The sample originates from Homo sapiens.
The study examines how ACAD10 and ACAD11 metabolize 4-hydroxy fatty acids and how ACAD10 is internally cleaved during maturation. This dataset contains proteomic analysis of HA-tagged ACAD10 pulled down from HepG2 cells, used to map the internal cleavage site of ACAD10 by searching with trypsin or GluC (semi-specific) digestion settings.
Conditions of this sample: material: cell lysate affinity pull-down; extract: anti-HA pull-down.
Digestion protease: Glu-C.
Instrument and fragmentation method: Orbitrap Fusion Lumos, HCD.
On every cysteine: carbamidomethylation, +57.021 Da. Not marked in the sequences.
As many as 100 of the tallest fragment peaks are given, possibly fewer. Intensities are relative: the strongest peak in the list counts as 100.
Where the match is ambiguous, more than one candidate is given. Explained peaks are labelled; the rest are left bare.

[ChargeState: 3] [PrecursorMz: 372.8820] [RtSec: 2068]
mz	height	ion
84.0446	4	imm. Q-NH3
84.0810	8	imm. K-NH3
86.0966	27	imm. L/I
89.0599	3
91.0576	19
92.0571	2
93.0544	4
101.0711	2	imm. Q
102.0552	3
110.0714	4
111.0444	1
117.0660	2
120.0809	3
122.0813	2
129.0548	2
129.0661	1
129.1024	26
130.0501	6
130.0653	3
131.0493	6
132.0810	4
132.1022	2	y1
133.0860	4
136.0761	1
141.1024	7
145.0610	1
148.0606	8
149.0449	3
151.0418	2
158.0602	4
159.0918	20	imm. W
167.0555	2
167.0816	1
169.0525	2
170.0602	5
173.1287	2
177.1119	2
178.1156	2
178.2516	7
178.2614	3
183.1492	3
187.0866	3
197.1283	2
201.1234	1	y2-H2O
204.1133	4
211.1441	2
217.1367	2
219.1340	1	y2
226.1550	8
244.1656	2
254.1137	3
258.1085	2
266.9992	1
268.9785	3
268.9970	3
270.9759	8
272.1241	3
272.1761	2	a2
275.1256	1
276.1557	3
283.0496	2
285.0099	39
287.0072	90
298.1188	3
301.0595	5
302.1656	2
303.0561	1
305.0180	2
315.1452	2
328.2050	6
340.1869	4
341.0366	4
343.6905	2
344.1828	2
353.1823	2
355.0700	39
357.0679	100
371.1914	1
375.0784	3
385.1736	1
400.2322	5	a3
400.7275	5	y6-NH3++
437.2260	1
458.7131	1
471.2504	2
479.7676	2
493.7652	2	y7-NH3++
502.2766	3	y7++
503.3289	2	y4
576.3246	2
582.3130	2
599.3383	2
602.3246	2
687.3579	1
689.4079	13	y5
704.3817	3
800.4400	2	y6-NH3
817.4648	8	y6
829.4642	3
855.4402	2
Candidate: LWQWRKSL
Estimated confidence: 90%
Mass error: +0.2 ppm | Matched intensity: 17% | Bond coverage: 6 of 7 | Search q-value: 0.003 | Observed mass: 1115.624 Da | Residues the ladder does not order: R5-K6